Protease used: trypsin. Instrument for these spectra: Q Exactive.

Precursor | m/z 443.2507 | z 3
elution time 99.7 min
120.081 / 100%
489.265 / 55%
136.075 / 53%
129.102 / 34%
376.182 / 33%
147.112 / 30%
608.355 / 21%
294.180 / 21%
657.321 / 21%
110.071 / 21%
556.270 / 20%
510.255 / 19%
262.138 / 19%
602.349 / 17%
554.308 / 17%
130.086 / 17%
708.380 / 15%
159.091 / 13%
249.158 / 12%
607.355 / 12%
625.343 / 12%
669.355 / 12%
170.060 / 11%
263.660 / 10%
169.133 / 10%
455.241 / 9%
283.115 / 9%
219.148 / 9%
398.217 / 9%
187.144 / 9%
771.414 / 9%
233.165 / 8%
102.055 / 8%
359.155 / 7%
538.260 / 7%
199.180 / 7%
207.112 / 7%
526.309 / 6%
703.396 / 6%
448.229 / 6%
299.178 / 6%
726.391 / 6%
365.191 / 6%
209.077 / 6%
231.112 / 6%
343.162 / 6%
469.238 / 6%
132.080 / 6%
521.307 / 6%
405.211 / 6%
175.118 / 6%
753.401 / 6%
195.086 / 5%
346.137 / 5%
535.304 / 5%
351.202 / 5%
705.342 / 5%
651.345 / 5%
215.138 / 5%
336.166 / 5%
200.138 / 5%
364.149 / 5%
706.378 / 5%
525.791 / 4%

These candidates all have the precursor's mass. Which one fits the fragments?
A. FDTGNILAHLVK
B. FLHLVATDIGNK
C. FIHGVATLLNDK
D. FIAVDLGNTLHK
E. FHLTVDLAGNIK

FIHGVATLLNDK, listed as C. b and y ions matched to peaks: 2 for A, 2 for B, 11 for C, 2 for D and 2 for E.

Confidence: 99%
Ion assignments: 110.071 -> imm H; 120.081 -> imm F; 129.102 -> y1-H2O; 130.086 -> y1-NH3; 147.112 -> y1; 187.144 -> int. TL-CO; 195.086 -> int. HG; 215.138 -> int. TL; 233.165 -> a2; 262.138 -> y2; 343.162 -> int. LND; 359.155 -> y3-NH3; 365.191 -> int. HGVA; 376.182 -> y3; 398.217 -> b3; 455.241 -> b4; 489.265 -> y4; 526.309 -> a5; 554.308 -> b5; 602.349 -> y5; 625.343 -> b6; 703.396 -> y6; 708.380 -> b7-H2O; 726.391 -> b7